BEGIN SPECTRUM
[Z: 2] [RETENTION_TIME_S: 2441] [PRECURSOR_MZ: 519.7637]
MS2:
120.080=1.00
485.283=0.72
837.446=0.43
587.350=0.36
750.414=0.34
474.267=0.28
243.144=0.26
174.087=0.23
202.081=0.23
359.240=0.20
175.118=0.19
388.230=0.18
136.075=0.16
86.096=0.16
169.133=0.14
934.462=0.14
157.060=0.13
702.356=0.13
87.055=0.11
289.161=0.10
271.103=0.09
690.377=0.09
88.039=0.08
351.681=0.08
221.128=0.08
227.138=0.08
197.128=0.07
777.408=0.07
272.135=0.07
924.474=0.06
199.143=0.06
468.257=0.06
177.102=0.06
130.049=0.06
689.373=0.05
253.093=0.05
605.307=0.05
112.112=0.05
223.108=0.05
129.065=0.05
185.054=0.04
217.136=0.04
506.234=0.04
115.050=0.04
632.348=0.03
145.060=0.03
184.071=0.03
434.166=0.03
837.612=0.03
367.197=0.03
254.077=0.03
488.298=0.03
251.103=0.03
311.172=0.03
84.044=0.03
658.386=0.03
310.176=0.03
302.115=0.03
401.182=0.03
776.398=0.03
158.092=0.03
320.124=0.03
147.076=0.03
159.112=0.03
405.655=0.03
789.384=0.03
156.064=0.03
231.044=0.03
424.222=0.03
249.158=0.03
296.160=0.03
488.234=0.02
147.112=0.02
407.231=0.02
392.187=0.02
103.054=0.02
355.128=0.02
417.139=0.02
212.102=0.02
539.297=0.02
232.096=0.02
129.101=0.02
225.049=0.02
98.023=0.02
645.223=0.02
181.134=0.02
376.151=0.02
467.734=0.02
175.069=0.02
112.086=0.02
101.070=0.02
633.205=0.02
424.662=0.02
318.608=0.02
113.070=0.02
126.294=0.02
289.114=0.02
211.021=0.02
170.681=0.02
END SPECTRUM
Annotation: 175.118 -> y1 +R | 359.240 -> y3 +AL | 474.267 -> y4 +D | 587.350 -> y5 +L | 750.414 -> y6 +Y | 837.446 -> y7 +S | 924.474 -> y8 +S | 202.081 -> b2 +NS | 289.114 -> b3 +S | 158.092 -> y1-NH3 | 367.197 -> y6-NH3++ | 184.071 -> b2-H2O | 185.054 -> b2-NH3 | 271.103 -> b3-H2O | 434.166 -> b4-H2O | 87.055 -> a1 | 174.087 -> a2 | 86.096 -> Imm-L/I | 88.039 -> Imm-D | 112.086 -> Imm-R-NH3 | 136.075 -> Imm-Y
Likeliest peptide: NSSYLDALR
P(correct): 99%
Elemental formula: C44H71N13O16
Calculated mass: 1037.5142 Da
Mass error: -1.3 ppm
Bond coverage: 7 of 8
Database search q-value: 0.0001
Measured neutral mass: 1037.513 Da
Stretches of unproven order: A7-L8

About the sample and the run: This sample is of Arabidopsis thaliana origin. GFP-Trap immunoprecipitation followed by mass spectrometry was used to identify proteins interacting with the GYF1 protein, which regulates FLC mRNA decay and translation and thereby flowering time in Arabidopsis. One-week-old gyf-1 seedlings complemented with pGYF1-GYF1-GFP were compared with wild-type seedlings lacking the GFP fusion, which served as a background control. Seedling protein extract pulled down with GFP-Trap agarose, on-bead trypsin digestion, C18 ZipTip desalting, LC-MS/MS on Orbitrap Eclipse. Sample details: material: seedlings; time: 1 week old; genotype: wild type; treatment: GFP-Trap pull-down; extract: GFP-Trap immunoprecipitate, on-bead digest. Proteins were digested with trypsin. Instrument: Orbitrap Eclipse, HCD.